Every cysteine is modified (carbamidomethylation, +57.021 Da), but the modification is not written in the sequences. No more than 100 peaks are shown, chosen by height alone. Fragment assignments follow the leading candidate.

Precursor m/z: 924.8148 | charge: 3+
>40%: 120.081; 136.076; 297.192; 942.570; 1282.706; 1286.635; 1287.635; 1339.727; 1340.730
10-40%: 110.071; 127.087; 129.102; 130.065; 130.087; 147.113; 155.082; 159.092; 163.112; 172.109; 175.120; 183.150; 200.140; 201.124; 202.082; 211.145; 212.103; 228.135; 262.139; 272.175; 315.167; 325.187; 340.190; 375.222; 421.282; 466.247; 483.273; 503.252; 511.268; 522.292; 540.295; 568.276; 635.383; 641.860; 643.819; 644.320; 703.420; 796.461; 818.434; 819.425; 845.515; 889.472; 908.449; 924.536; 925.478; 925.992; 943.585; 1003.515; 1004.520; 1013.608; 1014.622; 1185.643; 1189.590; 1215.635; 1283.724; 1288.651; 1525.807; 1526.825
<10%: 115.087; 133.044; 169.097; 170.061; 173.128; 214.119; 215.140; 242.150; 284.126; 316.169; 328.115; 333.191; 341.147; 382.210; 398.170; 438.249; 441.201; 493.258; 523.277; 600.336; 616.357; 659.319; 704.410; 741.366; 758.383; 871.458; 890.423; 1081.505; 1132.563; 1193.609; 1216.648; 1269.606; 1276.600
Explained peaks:
immonium Y: 136.076
y1: 175.120
b2: 202.082
int. PGE: 284.126
b3: 315.167
b3 isotope: 316.169
y3: 333.191
int. PLE: 340.190
int. PGEN: 398.170
y10-H2O 2+: 493.258
int. PLEY: 503.252
y13 2+: 643.819
y13 2+ isotope: 644.320
b7: 659.319
y7: 703.420
b8-NH3: 741.366
b8: 758.383
y8: 818.434
b9: 871.458
y9: 889.472
y10: 1003.515
y10 isotope: 1004.520
y11: 1132.563
y12: 1189.590
b12-NH3: 1193.609
y13-NH3: 1269.606
y13: 1286.635
y13 isotope: 1287.635
ID: SNLVGMGVIPLEYLPGENADSLGLTGR (confidence 0.99)
Modified residues: none
Calculated mass: 2771.4164 Da
Explained intensity: 28%
Cleavages seen: 14 of 26
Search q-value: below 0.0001
Taxon: Oryctolagus cuniculus
Measured neutral mass: 2771.423 Da

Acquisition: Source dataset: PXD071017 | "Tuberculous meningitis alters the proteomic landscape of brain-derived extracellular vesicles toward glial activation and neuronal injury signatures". Organism: Oryctolagus cuniculus. Sample conditions: material: brain-derived extracellular vesicles. The peptides come from proteins digested with trypsin. Spectra from Orbitrap Exploris 240.